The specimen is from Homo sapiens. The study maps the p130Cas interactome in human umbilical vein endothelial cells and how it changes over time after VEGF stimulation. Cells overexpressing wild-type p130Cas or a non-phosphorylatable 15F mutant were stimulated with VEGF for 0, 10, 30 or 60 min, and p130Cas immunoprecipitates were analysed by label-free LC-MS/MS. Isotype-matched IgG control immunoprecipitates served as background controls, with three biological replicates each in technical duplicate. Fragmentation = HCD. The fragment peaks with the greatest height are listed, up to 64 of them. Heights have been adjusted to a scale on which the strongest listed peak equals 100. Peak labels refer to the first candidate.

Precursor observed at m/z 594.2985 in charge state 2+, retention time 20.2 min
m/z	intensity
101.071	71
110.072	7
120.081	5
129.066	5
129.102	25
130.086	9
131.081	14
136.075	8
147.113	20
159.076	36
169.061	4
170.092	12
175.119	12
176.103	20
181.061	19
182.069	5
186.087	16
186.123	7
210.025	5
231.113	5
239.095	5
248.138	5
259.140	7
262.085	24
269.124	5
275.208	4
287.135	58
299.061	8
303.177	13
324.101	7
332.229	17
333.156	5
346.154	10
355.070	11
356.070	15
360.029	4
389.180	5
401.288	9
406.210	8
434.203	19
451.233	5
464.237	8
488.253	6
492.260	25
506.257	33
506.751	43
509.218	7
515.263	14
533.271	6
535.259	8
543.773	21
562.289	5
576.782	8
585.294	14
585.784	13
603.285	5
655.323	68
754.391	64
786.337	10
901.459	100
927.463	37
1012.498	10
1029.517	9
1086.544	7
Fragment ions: 147.113 -> y1+, 275.208 -> y2+, 332.229 -> y3+, 492.260 -> y4+, 655.323 -> y5+, 754.391 -> y6+, 901.459 -> y7+, 451.233 -> y7++, 1029.517 -> y8+, 515.263 -> y8++, 1086.544 -> y9+, 543.773 -> y9++, 159.076 -> b2+, 287.135 -> b3+, 434.203 -> b4+, 533.271 -> b5+, 129.102 -> y1-H2O+, 130.086 -> y1-NH3+, 1012.498 -> y8-NH3+, 506.751 -> y8-NH3++, 535.259 -> y9-NH3++, 269.124 -> b3-H2O+, 131.081 -> a2+, 259.140 -> a3+, 406.210 -> a4+, 585.294 -> precursor-H2O++, 585.784 -> precursor-NH3++, 186.087 -> internal GQ, 186.123 -> internal GK, 324.101 -> internal YC(+57.02), 333.156 -> internal GQF, 346.154 -> internal C(+57.02)GK, 509.218 -> internal YC(+57.02)GK, 101.071 -> imm Q, 120.081 -> imm F, 136.075 -> imm Y
Peptide matches:
* TGQFVYC(+57.02)GKK | 99%
Modifications: carbamidomethylation on C7
Matched intensity: 72%
Bond coverage: 9 of 9
Source protein: Large ribosomal subunit protein uL2 (RPL8, P62917)
Taxon: Homo sapiens
Order not fixed by the main ion series: none